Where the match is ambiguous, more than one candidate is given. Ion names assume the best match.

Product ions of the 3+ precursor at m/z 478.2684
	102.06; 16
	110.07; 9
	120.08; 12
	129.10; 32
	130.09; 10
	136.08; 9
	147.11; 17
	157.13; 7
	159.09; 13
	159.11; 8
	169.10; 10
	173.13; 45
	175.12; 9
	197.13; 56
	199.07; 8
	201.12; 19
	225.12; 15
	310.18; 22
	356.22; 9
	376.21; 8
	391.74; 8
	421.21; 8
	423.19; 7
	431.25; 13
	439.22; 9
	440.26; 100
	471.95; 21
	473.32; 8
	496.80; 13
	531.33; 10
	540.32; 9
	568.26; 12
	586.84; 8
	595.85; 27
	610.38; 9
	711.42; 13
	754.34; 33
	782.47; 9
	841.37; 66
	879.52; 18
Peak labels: [(440.26, "y8(2+)"), (197.13, "a2"), (129.10, "y1-H2O"), (879.52, "y8"), (147.11, "y1"), (102.06, "imm E"), (225.12, "b2"), (431.25, "y8-H2O(2+)"), (711.42, "y6"), (496.80, "y9(2+)"), (169.10, "int PA"), (130.09, "y1-NH3"), (356.22, "y6(2+)"), (782.47, "y7"), (110.07, "imm H"), (540.32, "y10(2+)"), (610.38, "y5"), (391.74, "y7(2+)"), (473.32, "y4"), (423.19, "b4-H2O")]
Proposed sequence: (pyro)-QLESLPATHIRGK, secure, 99%
PTMs: cyclisation to pyroglutamate on the N-terminus | Intensity explained: 52% | Bonds covered: 9 of 12 | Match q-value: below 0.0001 | Protein match: Metastasis-associated protein MTA1 (Mta1, Q8K4B0) | Location: 113-125 | Protein's organism: Mus musculus | Precursor neutral mass: 1431.783 Da | Residues whose order the peaks leave open: Q1-L2, I10-G12
Probably mixed in: ISWEEYK/2 at m/z 477.73, with b2 201.12, y2 310.18, y3 439.22, y4 568.26, y5 754.34, y6 841.37

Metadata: Taxonomy: Mus musculus. Recorded for this sample: strain: NRAS-mutated mouse melanoma cells; material: cultured melanoma cells; medium: HAM F-12 with 10% fetal bovine serum; extract: anti-ARAF immunoprecipitation, on-bead tryptic digest. The proteins had been digested by trypsin. For these measurements the instrument was Q Exactive HF-X and fragmentation was done by HCD.